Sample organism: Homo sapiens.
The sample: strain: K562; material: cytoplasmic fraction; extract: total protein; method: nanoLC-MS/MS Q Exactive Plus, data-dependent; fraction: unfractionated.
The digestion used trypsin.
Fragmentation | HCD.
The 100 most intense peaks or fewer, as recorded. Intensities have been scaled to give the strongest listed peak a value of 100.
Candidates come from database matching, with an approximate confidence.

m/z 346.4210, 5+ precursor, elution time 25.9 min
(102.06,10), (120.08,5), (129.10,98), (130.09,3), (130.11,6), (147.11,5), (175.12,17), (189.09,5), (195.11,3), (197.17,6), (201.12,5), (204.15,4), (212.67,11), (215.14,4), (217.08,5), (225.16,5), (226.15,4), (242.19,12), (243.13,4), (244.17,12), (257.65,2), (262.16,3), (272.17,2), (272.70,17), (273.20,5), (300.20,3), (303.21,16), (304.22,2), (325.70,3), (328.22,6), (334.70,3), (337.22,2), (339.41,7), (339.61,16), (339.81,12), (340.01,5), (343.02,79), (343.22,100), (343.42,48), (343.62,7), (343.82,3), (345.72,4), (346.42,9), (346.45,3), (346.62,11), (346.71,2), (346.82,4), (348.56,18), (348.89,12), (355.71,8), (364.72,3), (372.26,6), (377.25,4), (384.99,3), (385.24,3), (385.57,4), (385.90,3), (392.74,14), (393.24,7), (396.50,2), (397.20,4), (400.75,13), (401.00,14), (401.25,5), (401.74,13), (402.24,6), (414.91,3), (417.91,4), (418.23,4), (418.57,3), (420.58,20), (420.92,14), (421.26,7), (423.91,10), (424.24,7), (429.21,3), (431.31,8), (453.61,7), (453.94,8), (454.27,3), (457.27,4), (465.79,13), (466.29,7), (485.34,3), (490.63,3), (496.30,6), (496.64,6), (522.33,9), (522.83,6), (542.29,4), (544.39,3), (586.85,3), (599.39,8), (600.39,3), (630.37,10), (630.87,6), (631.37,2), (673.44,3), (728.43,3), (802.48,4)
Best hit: KLKVSELKEELKKR
Est. probability: 0.99
PTMs: none; Calculated mass: 1727.0669 Da; Error: +1.0 ppm; Matched intensity: 56%; Taxon: Homo sapiens; Neutral mass: 1727.069 Da
Fragment assignments: y1+ at 175.12; y2+ at 303.21; y3+ at 431.31; y4+ at 544.39; y4++ at 272.70; y5+ at 673.44; y5++ at 337.22; y6+ at 802.48; y6++ at 401.74; y7++ at 465.79; y8++ at 522.33; y8+++ at 348.56; y9++ at 586.85; y10++ at 630.37; y10+++ at 420.58; y11+++ at 453.61; y12+++ at 496.30; b2+ at 242.19; b6++ at 343.22; y5-H2O++ at 328.22; y6-H2O++ at 392.74; y7-NH3++ at 457.27; b2-NH3+ at 225.16; b6-NH3++ at 334.70; p-NH3^5 at 343.02; p^5 at 346.42; SE-CO internal at 189.09; EL-CO internal at 215.14; SE internal at 217.08; EL internal at 243.13; immonium E at 102.06; y4++ M+1 at 273.20; y2+ M+1 at 304.22; p^5 M+1 at 346.62; p^5 M+2 at 346.82; y8+++ M+1 at 348.89; y6-H2O++ M+1 at 393.24; y6++ M+1 at 402.24; y10+++ M+1 at 420.92; y11+++ M+1 at 453.94; y11+++ M+2 at 454.27; y7++ M+1 at 466.29; y12+++ M+1 at 496.64; y8++ M+1 at 522.83; y10++ M+1 at 630.87; y10++ M+2 at 631.37